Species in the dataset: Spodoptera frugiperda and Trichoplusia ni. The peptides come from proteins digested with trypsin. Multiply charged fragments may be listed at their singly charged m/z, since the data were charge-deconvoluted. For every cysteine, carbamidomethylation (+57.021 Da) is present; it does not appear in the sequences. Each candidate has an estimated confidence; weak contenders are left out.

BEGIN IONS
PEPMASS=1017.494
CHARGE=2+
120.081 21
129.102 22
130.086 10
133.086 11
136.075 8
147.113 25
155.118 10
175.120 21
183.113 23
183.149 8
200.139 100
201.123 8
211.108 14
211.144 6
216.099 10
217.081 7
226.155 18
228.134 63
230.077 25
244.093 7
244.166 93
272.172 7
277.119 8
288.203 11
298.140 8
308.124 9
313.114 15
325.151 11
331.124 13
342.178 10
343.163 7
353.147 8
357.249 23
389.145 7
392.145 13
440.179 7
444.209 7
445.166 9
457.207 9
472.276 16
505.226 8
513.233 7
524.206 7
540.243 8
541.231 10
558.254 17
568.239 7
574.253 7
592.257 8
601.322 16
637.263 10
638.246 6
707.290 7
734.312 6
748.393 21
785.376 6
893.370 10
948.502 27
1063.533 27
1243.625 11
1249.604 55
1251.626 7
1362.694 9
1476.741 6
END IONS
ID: NLNDTNIWDSLFEDLPK (99%)
Modifications: none | Molecular formula: C91H136N22O31 | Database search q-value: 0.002 | Precursor neutral mass: 2032.973 Da | Termini: one end was not made by the enzyme | Residues whose order the peaks leave open: N1-L2, S10-L11
Identified fragments:
120.08 → imm. F
129.10 → y1-H2O+
130.09 → y1-NH3+
147.11 → y1+
183.11 → int SL-H2O
183.15 → int LP-CO
200.14 → a2+
201.12 → int SL
211.11 → b2-NH3+
211.14 → int LP
216.10 → int TN
217.08 → int DT
226.16 → y2-H2O+
228.13 → b2+
230.08 → int ND
244.17 → y2+
277.12 → int FE
313.11 → int NDT-H2O
325.15 → b3-NH3+
331.12 → int NDT
342.18 → b3+
343.16 → int LND
357.25 → y3+
389.15 → int WDS
392.15 → int FED
440.18 → b4-NH3+
444.21 → int LNDT
445.17 → int NDTN
457.21 → b4+
472.28 → y4+
505.23 → int LFED
540.24 → b5-H2O+
541.23 → b5-NH3+
558.25 → b5+
601.32 → y5+
748.39 → y6+
785.38 → b7+
948.50 → y8+
1063.53 → y9+
1249.60 → y10+
1362.69 → y11+
1476.74 → y12+